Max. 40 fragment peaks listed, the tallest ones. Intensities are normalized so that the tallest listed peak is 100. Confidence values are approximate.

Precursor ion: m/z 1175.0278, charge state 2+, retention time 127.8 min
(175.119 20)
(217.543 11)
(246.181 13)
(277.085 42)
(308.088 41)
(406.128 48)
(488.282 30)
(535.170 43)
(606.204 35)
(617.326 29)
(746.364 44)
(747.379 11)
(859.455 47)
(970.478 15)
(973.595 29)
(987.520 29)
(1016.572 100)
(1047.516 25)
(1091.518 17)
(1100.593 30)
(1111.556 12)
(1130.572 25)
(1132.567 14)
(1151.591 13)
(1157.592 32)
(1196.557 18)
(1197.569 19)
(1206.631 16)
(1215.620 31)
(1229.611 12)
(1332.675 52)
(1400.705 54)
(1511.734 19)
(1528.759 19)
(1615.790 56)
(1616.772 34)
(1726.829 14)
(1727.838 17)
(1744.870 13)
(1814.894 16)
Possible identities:
1. M[+15.9949]EEEAQSQGQDLQLEENQVK, near certain, 99%
PTMs: oxidation on M1 | Formula: C94H153N27O41S | Calculated mass: 2348.0438 Da | Precursor mass error: -1.2 ppm | Backbone bonds with an ion: 14 of 19 | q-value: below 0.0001
Labelled peaks: 1615.790 = y14; 1400.705 = y12; 406.128 = b3; 859.455 = y7; 746.364 = y6; 535.170 = b4; 277.085 = b2; 606.204 = b5; 1215.620 = y10; 1100.593 = y9; 488.282 = y4; 617.326 = y5; 1528.759 = y13; 1511.734 = y13-NH3; 1727.838 = y15-NH3 iso1; 1814.894 = y16; 970.478 = y8-NH3; 1726.829 = y15-NH3; 246.181 = y2

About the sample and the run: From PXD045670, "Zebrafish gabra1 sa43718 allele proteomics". organism=Danio rerio. Digestion: trypsin. Mass spectrometer used: Q Exactive.